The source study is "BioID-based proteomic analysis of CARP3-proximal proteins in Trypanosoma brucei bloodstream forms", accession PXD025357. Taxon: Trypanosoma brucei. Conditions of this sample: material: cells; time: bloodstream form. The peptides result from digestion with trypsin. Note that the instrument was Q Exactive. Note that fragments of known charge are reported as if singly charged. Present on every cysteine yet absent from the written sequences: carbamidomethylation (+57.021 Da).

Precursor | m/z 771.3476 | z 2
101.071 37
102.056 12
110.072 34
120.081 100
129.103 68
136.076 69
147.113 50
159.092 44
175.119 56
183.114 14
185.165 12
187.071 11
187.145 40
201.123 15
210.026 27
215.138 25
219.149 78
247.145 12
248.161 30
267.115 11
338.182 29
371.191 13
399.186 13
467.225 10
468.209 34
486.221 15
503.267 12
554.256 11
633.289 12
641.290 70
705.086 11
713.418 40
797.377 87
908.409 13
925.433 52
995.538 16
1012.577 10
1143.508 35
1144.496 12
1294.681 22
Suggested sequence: (pyro)-QSSISMQGVSSEYR, firm
Mods: cyclisation to pyroglutamate on the N-terminus | Formula: C63H100N18O25S | Theoretical neutral mass: 1540.6828 Da | Matched intensity: 44% | Bonds covered: 9 of 13 | Measured neutral mass: 1540.681 Da
Peaks accounted for:
101.071 37 Q immonium
102.056 12 E immonium
110.072 34 unassigned
120.081 100 unassigned
129.103 68 unassigned
136.076 69 Y immonium
147.113 50 unassigned
159.092 44 unassigned
175.119 56 y1
183.114 14 unassigned
185.165 12 unassigned
187.071 11 unassigned
187.145 40 unassigned
201.123 15 unassigned
210.026 27 unassigned
215.138 25 unassigned
219.149 78 unassigned
247.145 12 unassigned
248.161 30 unassigned
267.115 11 unassigned
338.182 29 y2
371.191 13 a4
399.186 13 b4
467.225 10 y3
468.209 34 b5-H2O
486.221 15 b5
503.267 12 unassigned
554.256 11 y4
633.289 12 unassigned
641.290 70 y5
705.086 11 unassigned
713.418 40 unassigned
797.377 87 y7
908.409 13 y8-NH3
925.433 52 y8
995.538 16 unassigned
1012.577 10 unassigned
1143.508 35 y10
1144.496 12 unassigned
1294.681 22 unassigned